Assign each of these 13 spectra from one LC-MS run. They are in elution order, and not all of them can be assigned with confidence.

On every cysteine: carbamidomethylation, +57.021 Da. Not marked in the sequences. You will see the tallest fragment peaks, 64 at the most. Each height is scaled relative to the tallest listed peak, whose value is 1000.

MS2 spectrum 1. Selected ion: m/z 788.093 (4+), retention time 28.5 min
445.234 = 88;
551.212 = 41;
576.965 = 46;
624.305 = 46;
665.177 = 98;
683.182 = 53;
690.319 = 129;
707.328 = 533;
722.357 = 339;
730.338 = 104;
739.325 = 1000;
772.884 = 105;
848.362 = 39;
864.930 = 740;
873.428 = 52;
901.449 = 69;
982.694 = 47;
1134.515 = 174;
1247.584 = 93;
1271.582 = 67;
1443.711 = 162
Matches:
  SHM[+15.9949]SGS[+79.9663]PGPGGSNTAPSTPVIGGSDKPGMEEK, 25%
  S[+79.9663]HM[+15.9949]SGSPGPGGSNTAPSTPVIGGSDKPGMEEK, 15%
  SHM[+15.9949]S[+79.9663]GSPGPGGSNTAPSTPVIGGSDKPGMEEK, 15%
  something unlisted, 45%
Same sequence; the site is what is uncertain.
Identified fragments, assuming the first:
445.234 = 88 = ?;
551.212 = 41 = ?;
576.965 = 46 = y17+++;
624.305 = 46 = y12++;
665.177 = 98 = b6-H2O;
683.182 = 53 = b6;
690.319 = 129 = y6;
707.328 = 533 = ?;
722.357 = 339 = y14++;
730.338 = 104 = ?;
739.325 = 1000 = ?;
772.884 = 105 = y15++;
848.362 = 39 = ?;
864.930 = 740 = y17++;
873.428 = 52 = ?;
901.449 = 69 = ?;
982.694 = 47 = ?;
1134.515 = 174 = y11;
1247.584 = 93 = y12;
1271.582 = 67 = ?;
1443.711 = 162 = y14

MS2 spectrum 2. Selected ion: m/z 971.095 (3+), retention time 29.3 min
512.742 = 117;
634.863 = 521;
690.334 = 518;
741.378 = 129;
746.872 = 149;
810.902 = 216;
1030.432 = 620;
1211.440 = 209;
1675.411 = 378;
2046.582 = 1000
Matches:
  AGIPQHHPPMAQNLQYPDDS[+79.9663]DDEKK, 55%
  something unlisted, 45%
Identified fragments:
512.742 = 117 = ?;
634.863 = 521 = ?;
690.334 = 518 = b13++;
741.378 = 129 = b7;
746.872 = 149 = b14++;
810.902 = 216 = b15++;
1030.432 = 620 = y9-H3PO4;
1211.440 = 209 = ?;
1675.411 = 378 = ?;
2046.582 = 1000 = ?

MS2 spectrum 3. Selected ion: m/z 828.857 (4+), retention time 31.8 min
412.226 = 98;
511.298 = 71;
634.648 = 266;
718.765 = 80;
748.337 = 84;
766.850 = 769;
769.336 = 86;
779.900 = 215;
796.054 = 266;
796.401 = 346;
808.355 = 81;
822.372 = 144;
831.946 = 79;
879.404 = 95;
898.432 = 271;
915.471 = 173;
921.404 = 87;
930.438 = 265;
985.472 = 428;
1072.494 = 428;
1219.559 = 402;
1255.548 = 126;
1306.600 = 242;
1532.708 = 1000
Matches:
  TNSDSALHQSTMT[+79.9663]PTQPESFSSGSQDVHQK, 25%
  TNS[+79.9663]DSALHQSTMTPTQPESFSSGSQDVHQK, 15%
  TNSDS[+79.9663]ALHQSTMTPTQPESFSSGSQDVHQK, 15%
  T[+79.9663]NSDSALHQSTMTPTQPESFSSGSQDVHQK, 10%
  something unlisted, 35%
Same sequence; the site is what is uncertain.
Identified fragments, assuming the first:
412.226 = 98 = y3;
511.298 = 71 = y4;
634.648 = 266 = ?;
718.765 = 80 = b13-H2O++;
748.337 = 84 = ?;
766.850 = 769 = y14++;
769.336 = 86 = ?;
779.900 = 215 = ?;
796.054 = 266 = ?;
796.401 = 346 = ?;
808.355 = 81 = b8-H2O;
822.372 = 144 = y15-NH3++;
831.946 = 79 = ?;
879.404 = 95 = ?;
898.432 = 271 = y8;
915.471 = 173 = ?;
921.404 = 87 = y17-NH3++;
930.438 = 265 = ?;
985.472 = 428 = y9;
1072.494 = 428 = y10;
1219.559 = 402 = y11;
1255.548 = 126 = b12-H2O;
1306.600 = 242 = y12;
1532.708 = 1000 = y14

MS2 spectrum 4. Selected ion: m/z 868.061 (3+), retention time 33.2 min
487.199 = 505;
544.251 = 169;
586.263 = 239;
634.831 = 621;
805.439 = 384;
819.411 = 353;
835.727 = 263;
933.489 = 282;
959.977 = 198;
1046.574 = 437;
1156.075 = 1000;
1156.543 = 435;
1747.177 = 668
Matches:
  GHYEVTGS[+79.9663]DDETGKLQGSGVSLASK, 30%
  GHYEVT[+79.9663]GSDDETGKLQGSGVSLASK, 15%
  GHYEVTGSDDET[+79.9663]GKLQGSGVSLASK, 15%
  something unlisted, 40%
Same sequence; the site is what is uncertain.
Identified fragments, assuming the first:
487.199 = 505 = b4;
544.251 = 169 = ?;
586.263 = 239 = b5;
634.831 = 621 = ?;
805.439 = 384 = y9;
819.411 = 353 = ?;
835.727 = 263 = ?;
933.489 = 282 = y10;
959.977 = 198 = y20-H3PO4++;
1046.574 = 437 = y11;
1156.075 = 1000 = ?;
1156.543 = 435 = ?;
1747.177 = 668 = ?

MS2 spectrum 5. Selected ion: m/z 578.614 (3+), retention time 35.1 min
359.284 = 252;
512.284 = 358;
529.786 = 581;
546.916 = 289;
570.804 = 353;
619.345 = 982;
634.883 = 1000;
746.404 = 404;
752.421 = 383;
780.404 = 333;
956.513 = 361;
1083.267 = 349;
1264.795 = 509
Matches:
  TLS[+79.9663]DPPSPLPHGPPNK, 50%
  T[+79.9663]LSDPPSPLPHGPPNK, 40%
Same sequence; the site is what is uncertain.
Identified fragments, assuming the first:
359.284 = 252 = ?;
512.284 = 358 = y5;
529.786 = 581 = ?;
546.916 = 289 = ?;
570.804 = 353 = y11++;
619.345 = 982 = y12++;
634.883 = 1000 = ?;
746.404 = 404 = y7;
752.421 = 383 = ?;
780.404 = 333 = ?;
956.513 = 361 = y9;
1083.267 = 349 = ?;
1264.795 = 509 = ?

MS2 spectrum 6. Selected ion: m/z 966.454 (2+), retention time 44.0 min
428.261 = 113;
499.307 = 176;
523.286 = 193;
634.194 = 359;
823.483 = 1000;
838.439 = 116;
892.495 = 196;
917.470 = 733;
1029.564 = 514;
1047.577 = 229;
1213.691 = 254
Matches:
  TDGFAEAIHS[+79.9663]PQVAGVPR, 90%
Cleavages seen: 3 of 17
Identified fragments:
428.261 = 113 = y4;
499.307 = 176 = y5;
523.286 = 193 = ?;
634.194 = 359 = ?;
823.483 = 1000 = y8;
838.439 = 116 = ?;
892.495 = 196 = y9-H3PO4;
917.470 = 733 = precursor-H3PO4++;
1029.564 = 514 = y10-H3PO4;
1047.577 = 229 = ?;
1213.691 = 254 = y12-H3PO4

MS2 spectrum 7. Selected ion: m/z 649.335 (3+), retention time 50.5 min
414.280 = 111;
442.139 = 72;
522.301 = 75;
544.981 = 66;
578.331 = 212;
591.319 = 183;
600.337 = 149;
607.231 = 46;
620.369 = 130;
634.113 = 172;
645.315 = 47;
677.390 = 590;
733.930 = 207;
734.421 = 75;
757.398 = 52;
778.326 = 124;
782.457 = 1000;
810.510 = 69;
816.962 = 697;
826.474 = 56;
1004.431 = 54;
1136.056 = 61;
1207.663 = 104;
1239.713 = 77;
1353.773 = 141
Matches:
  SQS[+79.9663]PINCIRPSVLGPLK, 85%
  something unlisted, 15%
Cleavages seen: 5 of 16
Identified fragments:
414.280 = 111 = ?;
442.139 = 72 = ?;
522.301 = 75 = ?;
544.981 = 66 = ?;
578.331 = 212 = ?;
591.319 = 183 = ?;
600.337 = 149 = ?;
607.231 = 46 = ?;
620.369 = 130 = y11++;
634.113 = 172 = ?;
645.315 = 47 = ?;
677.390 = 590 = y12++;
733.930 = 207 = y13++;
734.421 = 75 = ?;
757.398 = 52 = ?;
778.326 = 124 = ?;
782.457 = 1000 = y14++;
810.510 = 69 = y8;
816.962 = 697 = y15-H3PO4++;
826.474 = 56 = ?;
1004.431 = 54 = ?;
1136.056 = 61 = ?;
1207.663 = 104 = ?;
1239.713 = 77 = ?;
1353.773 = 141 = y12

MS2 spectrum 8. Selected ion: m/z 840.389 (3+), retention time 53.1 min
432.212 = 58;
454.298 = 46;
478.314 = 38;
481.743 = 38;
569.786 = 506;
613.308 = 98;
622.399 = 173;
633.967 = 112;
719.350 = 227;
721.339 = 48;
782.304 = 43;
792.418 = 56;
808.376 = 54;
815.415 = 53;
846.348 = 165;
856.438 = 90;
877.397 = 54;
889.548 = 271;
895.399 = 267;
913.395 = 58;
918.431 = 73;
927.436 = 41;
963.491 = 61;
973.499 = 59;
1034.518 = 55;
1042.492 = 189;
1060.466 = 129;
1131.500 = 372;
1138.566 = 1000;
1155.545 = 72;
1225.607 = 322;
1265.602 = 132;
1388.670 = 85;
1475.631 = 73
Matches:
  RQS[+79.9663]FGGSLFAYSPGGAHGMLSSPK, 75%
  RQSFGGS[+79.9663]LFAYSPGGAHGMLSSPK, 10%
Same sequence; the site is what is uncertain.
Identified fragments, assuming the first:
432.212 = 58 = ?;
454.298 = 46 = ?;
478.314 = 38 = ?;
481.743 = 38 = b9-H3PO4++;
569.786 = 506 = y12++;
613.308 = 98 = y13++;
622.399 = 173 = ?;
633.967 = 112 = ?;
719.350 = 227 = b14-H3PO4++;
721.339 = 48 = ?;
782.304 = 43 = b7-H2O;
792.418 = 56 = ?;
808.376 = 54 = ?;
815.415 = 53 = b8-H3PO4;
846.348 = 165 = ?;
856.438 = 90 = y8;
877.397 = 54 = ?;
889.548 = 271 = ?;
895.399 = 267 = b8-H2O;
913.395 = 58 = b8;
918.431 = 73 = ?;
927.436 = 41 = ?;
963.491 = 61 = ?;
973.499 = 59 = ?;
1034.518 = 55 = y21++;
1042.492 = 189 = ?;
1060.466 = 129 = b9;
1131.500 = 372 = b10;
1138.566 = 1000 = y12;
1155.545 = 72 = ?;
1225.607 = 322 = y13;
1265.602 = 132 = ?;
1388.670 = 85 = y14;
1475.631 = 73 = ?

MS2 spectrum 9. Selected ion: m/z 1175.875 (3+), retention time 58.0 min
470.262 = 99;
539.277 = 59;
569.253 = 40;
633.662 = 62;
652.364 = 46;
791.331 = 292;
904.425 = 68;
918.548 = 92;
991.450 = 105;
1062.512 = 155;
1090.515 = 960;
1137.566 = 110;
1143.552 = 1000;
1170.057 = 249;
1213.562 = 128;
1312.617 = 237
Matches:
  REDFQDISVPVQEDELSKVEESSEIS[+79.9663]PEPK, 80%
  something unlisted, 20%
Identified fragments:
470.262 = 99 = y4;
539.277 = 59 = y5-H3PO4;
569.253 = 40 = ?;
633.662 = 62 = ?;
652.364 = 46 = y6-H3PO4;
791.331 = 292 = b6;
904.425 = 68 = b7;
918.548 = 92 = ?;
991.450 = 105 = b8;
1062.512 = 155 = ?;
1090.515 = 960 = b9;
1137.566 = 110 = ?;
1143.552 = 1000 = ?;
1170.057 = 249 = ?;
1213.562 = 128 = y11-H3PO4;
1312.617 = 237 = y12-H3PO4

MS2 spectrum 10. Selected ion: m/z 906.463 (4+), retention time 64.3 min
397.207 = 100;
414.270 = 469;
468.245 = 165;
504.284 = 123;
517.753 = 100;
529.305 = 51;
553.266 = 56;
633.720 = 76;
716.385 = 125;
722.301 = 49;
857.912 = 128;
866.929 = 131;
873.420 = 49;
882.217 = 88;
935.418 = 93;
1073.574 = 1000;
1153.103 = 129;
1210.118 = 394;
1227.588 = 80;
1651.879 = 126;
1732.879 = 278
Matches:
  S[+79.9663]PSSKPSLAVAVDSAPEVAVKEDLETGVHLDPAVK, 30%
  SPSSKPS[+79.9663]LAVAVDSAPEVAVKEDLETGVHLDPAVK, 10%
  SPSS[+79.9663]KPSLAVAVDSAPEVAVKEDLETGVHLDPAVK, 10%
  SPS[+79.9663]SKPSLAVAVDSAPEVAVKEDLETGVHLDPAVK, 10%
  something unlisted, 40%
Same sequence; the site is what is uncertain.
Identified fragments, assuming the first:
397.207 = 100 = internal APEV;
414.270 = 469 = y4;
468.245 = 165 = ?;
504.284 = 123 = b11-H3PO4++;
517.753 = 100 = b10++;
529.305 = 51 = y5;
553.266 = 56 = b11++;
633.720 = 76 = ?;
716.385 = 125 = ?;
722.301 = 49 = ?;
857.912 = 128 = ?;
866.929 = 131 = ?;
873.420 = 49 = ?;
882.217 = 88 = ?;
935.418 = 93 = b9;
1073.574 = 1000 = y20++;
1153.103 = 129 = ?;
1210.118 = 394 = y23++;
1227.588 = 80 = ?;
1651.879 = 126 = ?;
1732.879 = 278 = y16-NH3

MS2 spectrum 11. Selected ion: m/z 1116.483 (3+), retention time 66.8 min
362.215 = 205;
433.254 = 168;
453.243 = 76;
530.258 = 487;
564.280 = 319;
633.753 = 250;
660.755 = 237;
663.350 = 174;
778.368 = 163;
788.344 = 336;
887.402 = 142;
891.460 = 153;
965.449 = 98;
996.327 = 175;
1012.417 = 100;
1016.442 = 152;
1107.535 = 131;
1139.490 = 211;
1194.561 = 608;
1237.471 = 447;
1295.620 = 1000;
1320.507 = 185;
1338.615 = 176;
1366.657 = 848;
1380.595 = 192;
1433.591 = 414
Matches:
  DRPSES[+79.9663]DELQTIQEDSAATSESLDVMASQK, 45%
  DRPS[+79.9663]ESDELQTIQEDSAATSESLDVMASQK, 45%
Same sequence; the site is what is uncertain.
Identified fragments, assuming the first:
362.215 = 205 = ?;
433.254 = 168 = ?;
453.243 = 76 = ?;
530.258 = 487 = ?;
564.280 = 319 = y5;
633.753 = 250 = ?;
660.755 = 237 = b11-H2O++;
663.350 = 174 = y6;
778.368 = 163 = y7;
788.344 = 336 = ?;
887.402 = 142 = ?;
891.460 = 153 = y8;
965.449 = 98 = ?;
996.327 = 175 = b8;
1012.417 = 100 = ?;
1016.442 = 152 = ?;
1107.535 = 131 = y10;
1139.490 = 211 = b10-H3PO4;
1194.561 = 608 = y11;
1237.471 = 447 = b10;
1295.620 = 1000 = y12;
1320.507 = 185 = b11-H2O;
1338.615 = 176 = ?;
1366.657 = 848 = y13;
1380.595 = 192 = ?;
1433.591 = 414 = b12-H2O

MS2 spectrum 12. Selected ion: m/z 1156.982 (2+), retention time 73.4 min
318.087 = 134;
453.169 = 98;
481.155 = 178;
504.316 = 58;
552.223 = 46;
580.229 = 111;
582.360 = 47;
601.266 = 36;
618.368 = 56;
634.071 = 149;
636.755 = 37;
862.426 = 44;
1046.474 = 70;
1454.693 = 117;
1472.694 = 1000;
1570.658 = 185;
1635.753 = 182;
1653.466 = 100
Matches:
  DSDYVYPSLES[+79.9663]DEDNPIFK, 75%
  DSDYVYPS[+79.9663]LESDEDNPIFK, 10%
Same sequence; the site is what is uncertain.
Identified fragments, assuming the first:
318.087 = 134 = ?;
453.169 = 98 = ?;
481.155 = 178 = b4;
504.316 = 58 = y4;
552.223 = 46 = ?;
580.229 = 111 = b5;
582.360 = 47 = ?;
601.266 = 36 = ?;
618.368 = 56 = ?;
634.071 = 149 = ?;
636.755 = 37 = ?;
862.426 = 44 = y7;
1046.474 = 70 = y9-H3PO4;
1454.693 = 117 = ?;
1472.694 = 1000 = y13-H3PO4;
1570.658 = 185 = y13;
1635.753 = 182 = y14-H3PO4;
1653.466 = 100 = ?

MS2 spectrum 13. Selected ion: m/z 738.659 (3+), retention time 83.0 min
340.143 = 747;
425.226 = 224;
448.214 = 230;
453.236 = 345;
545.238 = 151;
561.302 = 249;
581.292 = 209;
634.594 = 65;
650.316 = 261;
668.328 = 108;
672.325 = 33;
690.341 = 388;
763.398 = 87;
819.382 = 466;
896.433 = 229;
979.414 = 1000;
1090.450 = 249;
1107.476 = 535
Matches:
  [+42.0106]-S[+79.9663]LDIQSLDIQCEELSDAR, 98%
Cleavages seen: 5 of 17
Identified fragments:
340.143 = 747 = ?;
425.226 = 224 = ?;
448.214 = 230 = y4;
453.236 = 345 = b4-H3PO4;
545.238 = 151 = y9-H2O++;
561.302 = 249 = y5;
581.292 = 209 = b5-H3PO4;
634.594 = 65 = ?;
650.316 = 261 = ?;
668.328 = 108 = b6-H3PO4;
672.325 = 33 = y6-H2O;
690.341 = 388 = y6;
763.398 = 87 = ?;
819.382 = 466 = y7;
896.433 = 229 = b8-H3PO4;
979.414 = 1000 = y8;
1090.450 = 249 = ?;
1107.476 = 535 = precursor++

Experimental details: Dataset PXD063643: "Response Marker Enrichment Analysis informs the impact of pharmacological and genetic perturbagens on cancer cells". The sample under study is from Homo sapiens. This study builds and validates an enrichment method, Response Marker Enrichment Analysis, for inferring the effects of drugs on cancer cells from proteomics data. In this phosphoproteomics set, three acute myeloid leukaemia cell lines (P31/FUJ, MV4-11, HL-60) were treated with cytarabine for 2, 6 or 24 hours or left as controls, in triplicate, to build compound activity marker signatures. The sample: strain: MV4-11; material: acute myeloid leukaemia cell line cells; health: acute myeloid leukaemia; treatment: cytarabine; dose: 2 µM; time: 6 h; extract: phosphopeptide enrichment (TiO2). Protease for the digest: trypsin. The instrument used was Q Exactive.